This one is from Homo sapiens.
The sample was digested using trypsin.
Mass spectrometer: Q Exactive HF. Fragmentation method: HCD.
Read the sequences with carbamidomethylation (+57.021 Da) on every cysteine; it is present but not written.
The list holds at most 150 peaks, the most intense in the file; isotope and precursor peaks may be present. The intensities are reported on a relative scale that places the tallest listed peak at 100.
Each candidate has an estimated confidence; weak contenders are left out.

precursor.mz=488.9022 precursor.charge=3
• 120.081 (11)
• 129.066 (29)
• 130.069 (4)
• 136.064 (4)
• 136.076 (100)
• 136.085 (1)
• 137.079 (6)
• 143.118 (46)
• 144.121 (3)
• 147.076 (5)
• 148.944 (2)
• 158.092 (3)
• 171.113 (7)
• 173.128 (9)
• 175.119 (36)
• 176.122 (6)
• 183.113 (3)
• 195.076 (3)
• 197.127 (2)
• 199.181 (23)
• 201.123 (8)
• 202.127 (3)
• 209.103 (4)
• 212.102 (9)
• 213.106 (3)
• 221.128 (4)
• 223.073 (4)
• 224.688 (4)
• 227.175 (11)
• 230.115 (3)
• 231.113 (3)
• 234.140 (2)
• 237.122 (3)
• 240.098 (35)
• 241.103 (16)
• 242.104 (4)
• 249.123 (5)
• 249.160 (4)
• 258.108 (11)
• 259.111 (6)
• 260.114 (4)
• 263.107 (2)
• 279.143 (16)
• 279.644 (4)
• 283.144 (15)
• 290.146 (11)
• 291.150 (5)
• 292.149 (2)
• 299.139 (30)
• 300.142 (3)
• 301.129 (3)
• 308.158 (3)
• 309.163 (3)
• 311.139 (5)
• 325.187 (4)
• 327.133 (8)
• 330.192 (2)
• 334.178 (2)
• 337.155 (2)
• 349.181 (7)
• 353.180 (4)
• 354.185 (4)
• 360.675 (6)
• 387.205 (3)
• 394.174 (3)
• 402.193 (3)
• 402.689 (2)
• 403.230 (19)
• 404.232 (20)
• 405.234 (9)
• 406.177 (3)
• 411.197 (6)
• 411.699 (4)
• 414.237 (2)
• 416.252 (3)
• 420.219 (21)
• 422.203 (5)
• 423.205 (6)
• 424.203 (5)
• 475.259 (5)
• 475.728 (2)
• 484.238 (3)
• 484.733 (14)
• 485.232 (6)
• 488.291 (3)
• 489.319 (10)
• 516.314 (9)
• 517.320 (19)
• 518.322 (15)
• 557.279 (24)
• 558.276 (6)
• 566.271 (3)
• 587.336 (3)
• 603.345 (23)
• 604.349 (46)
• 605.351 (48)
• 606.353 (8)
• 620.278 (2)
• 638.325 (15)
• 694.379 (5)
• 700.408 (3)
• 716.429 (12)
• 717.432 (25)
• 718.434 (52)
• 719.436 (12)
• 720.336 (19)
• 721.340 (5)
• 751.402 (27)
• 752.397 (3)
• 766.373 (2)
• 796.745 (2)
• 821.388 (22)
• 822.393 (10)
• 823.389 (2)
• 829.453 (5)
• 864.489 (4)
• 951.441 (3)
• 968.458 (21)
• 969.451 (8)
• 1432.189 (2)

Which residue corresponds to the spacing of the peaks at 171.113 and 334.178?
Taking the difference yields 163.065, in agreement with tyrosine (Y), residue mass 163.063.

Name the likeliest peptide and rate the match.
{"GLYYFTYHASSR": "very high"}

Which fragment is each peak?
175.119: y_1
349.181: y_3
420.219: y_4
557.279: y_5
279.143: y_5^2
720.336: y_6
360.675: y_6^2
821.388: y_7
411.197: y_7^2
968.458: y_8
484.733: y_8^2
566.271: y_9^2
171.113: b_2
334.178: b_3
158.092: y_1-17
402.193: y_7-18^2
402.689: y_7-17^2
951.441: y_8-17
475.728: y_8-18^2
143.118: a_2
120.081: Imm-F
136.076: Imm-Y
137.079: Imm-Y M+1
144.121: a_2 M+1
176.122: y_1 M+1
279.644: y_5^2 M+1
411.699: y_7^2 M+1
485.232: y_8^2 M+1
721.340: y_6 M+1
822.393: y_7 M+1